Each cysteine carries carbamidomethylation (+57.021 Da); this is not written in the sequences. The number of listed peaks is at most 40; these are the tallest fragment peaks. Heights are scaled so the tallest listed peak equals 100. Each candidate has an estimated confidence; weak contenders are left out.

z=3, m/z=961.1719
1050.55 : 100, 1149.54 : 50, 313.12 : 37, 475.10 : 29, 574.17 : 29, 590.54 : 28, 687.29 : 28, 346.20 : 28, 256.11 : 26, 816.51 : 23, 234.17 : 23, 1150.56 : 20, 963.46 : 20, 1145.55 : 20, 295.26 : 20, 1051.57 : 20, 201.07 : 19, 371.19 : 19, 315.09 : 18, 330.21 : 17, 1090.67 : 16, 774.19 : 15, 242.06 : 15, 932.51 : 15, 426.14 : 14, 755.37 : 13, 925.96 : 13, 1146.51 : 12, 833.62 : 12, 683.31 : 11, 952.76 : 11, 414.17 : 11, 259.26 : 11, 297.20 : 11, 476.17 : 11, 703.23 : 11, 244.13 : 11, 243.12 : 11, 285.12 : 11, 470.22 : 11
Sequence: KLAPASDVFIEDLHEAGGVSAALNELSK [very high]
Chemical formula: C127H205N33O43
Explained intensity: 37%
Bonds covered: 11 of 27
Organism: Bacillus subtilis
Fragment annotation: {"y2": 234.17, "y6": 703.23, "y7": 774.19, "y9": 932.51, "y12": 1145.55, "y20^2": 1050.55, "b2": 242.06, "b3": 313.12, "b7": 683.31, "b15^2": 833.62, "b18^2": 925.96, "y3-NH3": 330.21, "a3 or b6^2": 285.12}

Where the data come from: In terms of species, the sample is from Bacillus subtilis subsp. subtilis NCIB 3610 = ATCC 6051 = DSM 10. Experimental condition: strain: NCIB 3610; material: pellicle biofilm cells; time: 28 h. The proteins underwent trypsin digestion. Frag. method: HCD. Fragment masses are of low resolution, good to about 0.5 m/z.